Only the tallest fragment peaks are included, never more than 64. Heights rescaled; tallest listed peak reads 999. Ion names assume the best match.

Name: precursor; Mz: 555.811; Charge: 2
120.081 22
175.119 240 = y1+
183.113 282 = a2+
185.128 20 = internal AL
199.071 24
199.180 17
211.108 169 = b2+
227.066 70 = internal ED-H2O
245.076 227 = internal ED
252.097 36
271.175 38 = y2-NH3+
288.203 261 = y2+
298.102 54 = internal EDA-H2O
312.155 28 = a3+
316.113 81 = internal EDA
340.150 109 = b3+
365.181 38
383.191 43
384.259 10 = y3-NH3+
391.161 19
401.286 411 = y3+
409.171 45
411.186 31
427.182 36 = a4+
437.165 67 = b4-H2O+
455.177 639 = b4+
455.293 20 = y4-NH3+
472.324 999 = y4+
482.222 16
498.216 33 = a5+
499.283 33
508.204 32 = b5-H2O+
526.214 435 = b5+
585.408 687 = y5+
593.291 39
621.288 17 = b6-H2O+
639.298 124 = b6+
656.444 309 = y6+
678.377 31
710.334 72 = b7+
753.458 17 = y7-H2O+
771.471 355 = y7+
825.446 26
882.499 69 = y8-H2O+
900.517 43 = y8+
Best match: (pyro)-QVEDALALIR
Estimated probability: 99%
Modified residues: cyclisation to pyroglutamate on the N-terminus | Chemical formula: C49H83N13O16 | Calculated monoisotopic mass: 1109.6081 Da | Explained intensity: 93% | Protein match: RNA-binding protein PNO1 (PNO1, Q9NRX1) | Location: 145-154 | Precursor neutral mass: 1109.607 Da | Order not shown by the fragments: Q1-V2

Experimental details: The biological material was derived from Homo sapiens. Fragmentation | HCD.